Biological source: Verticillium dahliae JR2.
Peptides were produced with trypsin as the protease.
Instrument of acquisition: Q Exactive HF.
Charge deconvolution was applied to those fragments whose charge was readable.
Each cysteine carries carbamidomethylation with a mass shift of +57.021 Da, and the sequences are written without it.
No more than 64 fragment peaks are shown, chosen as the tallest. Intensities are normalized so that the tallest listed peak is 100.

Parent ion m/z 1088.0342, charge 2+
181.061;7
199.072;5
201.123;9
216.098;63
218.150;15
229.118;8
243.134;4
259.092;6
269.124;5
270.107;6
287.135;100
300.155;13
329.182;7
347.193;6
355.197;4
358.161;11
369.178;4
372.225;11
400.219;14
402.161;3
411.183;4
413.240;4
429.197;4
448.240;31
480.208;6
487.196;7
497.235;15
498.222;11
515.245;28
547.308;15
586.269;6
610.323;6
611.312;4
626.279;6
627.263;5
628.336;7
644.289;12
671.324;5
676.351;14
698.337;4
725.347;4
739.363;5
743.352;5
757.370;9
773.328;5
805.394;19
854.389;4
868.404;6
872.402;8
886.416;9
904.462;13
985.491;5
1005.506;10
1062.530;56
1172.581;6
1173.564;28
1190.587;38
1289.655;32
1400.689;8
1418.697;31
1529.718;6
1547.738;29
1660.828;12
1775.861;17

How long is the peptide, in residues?
Residue count: 20.

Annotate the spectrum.
199.07	b2-NH3+
201.12	y2-NH3+
216.10	b2+
218.15	y2+
229.12	internal-ID
243.13	internal-LE
259.09	internal-EE
269.12	b3-H2O+
270.11	b3-NH3+
287.14	b3+
300.16	internal-AID
329.18	y3-H2O+
347.19	y3+
358.16	internal-DLE
372.23	a4+
400.22	b4+
413.24	internal-AIDL
448.24	y4+
497.24	b5-H2O+
498.22	b5-NH3+
515.25	b5+
547.31	y5+
610.32	b6-H2O+
628.34	b6+
676.35	y6+
739.36	b7-H2O+
757.37	b7+
805.39	y7+
868.40	b8-H2O+
886.42	b8+
904.46	y8+
985.49	b9+
1005.51	y9+
1062.53	y10+
1172.58	y11-H2O+
1173.56	y11-NH3+
1190.59	y11+
1289.66	y12+
1400.69	y13-H2O+
1418.70	y13+
1529.72	y14-H2O+
1547.74	y14+
1660.83	y15+
1775.86	y16+

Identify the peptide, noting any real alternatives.
SQAIDLEEVQGTVEEVTEAK, probability 99%

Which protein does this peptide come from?
Inosine triphosphate pyrophosphatase (VDGE_08301, A0A366NPJ6), residues 32 to 51 (shared; other genes: 1).

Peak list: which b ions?
b2, b3, b4, b5, b6, b7, b8 and b9.